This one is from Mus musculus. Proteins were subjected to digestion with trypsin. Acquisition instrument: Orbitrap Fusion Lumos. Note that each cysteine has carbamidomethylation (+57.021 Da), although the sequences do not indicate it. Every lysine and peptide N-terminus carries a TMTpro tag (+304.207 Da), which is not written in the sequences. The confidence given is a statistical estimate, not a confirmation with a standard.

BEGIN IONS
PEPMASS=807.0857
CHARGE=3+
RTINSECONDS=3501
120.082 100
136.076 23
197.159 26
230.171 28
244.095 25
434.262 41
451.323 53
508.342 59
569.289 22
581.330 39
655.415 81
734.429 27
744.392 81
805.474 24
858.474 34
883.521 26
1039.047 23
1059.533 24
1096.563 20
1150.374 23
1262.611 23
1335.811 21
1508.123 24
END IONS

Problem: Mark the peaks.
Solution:
451.323,y1 +K
508.342,y2 +G
655.415,y3 +F
883.521,y5 +DI
434.262,b1 +E
581.330,b2 +F
744.392,b3 +Y
1059.533,b6 +LSD
244.095,int. QD
120.082,immonium F
136.076,immonium Y

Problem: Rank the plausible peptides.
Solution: EFYLSDSDFQDIFGK
Conf.: very strong, 99%

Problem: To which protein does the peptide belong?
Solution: Villin-like protein (Vill, Q91YD6), residues 822 to 836.